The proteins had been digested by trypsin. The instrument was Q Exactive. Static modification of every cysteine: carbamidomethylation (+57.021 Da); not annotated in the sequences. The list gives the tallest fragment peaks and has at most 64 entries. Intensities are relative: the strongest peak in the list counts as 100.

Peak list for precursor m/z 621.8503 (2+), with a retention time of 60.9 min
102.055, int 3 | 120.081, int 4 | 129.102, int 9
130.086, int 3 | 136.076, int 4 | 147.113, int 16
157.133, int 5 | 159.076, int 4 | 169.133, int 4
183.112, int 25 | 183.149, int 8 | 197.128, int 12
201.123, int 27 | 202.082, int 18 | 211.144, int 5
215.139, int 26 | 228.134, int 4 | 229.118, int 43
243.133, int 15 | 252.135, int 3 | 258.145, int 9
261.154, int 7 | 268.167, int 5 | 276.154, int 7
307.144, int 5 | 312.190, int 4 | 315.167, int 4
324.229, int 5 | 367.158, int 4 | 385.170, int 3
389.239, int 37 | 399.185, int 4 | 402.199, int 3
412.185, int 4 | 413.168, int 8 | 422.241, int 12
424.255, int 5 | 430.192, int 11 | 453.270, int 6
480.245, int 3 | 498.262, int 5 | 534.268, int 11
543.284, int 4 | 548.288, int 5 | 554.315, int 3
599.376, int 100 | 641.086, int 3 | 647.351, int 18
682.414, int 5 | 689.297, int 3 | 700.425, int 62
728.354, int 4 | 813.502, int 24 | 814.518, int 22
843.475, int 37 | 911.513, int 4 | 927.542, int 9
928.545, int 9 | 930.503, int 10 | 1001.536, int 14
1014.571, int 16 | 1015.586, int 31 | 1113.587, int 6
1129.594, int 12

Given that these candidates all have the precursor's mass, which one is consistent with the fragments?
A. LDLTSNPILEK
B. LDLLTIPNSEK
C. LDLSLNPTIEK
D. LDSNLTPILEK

Choose D, LDSNLTPILEK. Totals of matched b and y ions: 7 for A, 5 for B, 6 for C and 12 for D.

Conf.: confident
Marked peaks: 102.055 is imm E, 129.102 is y1-H2O, 130.086 is y1-NH3, 147.113 is y1, 183.149 is PI-CO internal, 197.128 is LT-H2O internal, 201.123 is a2, 202.082 is SN internal, 211.144 is PI internal, 215.139 is LT internal, 228.134 is NL internal, 229.118 is b2, 258.145 is y2-H2O, 276.154 is y2, 312.190 is LTP internal, 315.167 is SNL internal, 324.229 is PIL internal, 389.239 is y3, 402.199 is a4, 412.185 is b4-H2O, 413.168 is b4-NH3, 430.192 is b4, 453.270 is PILE internal, 543.284 is b5, 599.376 is y5, 682.414 is y6-H2O, 700.425 is y6, 813.502 is y7, 927.542 is y8, 928.545 is y8 iso1, 1014.571 is y9, 1129.594 is y10
Likely also present: ELASPVLNICK [z=2] - 243.133 is b2, 307.144 is y2, 534.268 is y4, 647.351 is y5, 843.475 is y7, 930.503 is y8, 1001.536 is y9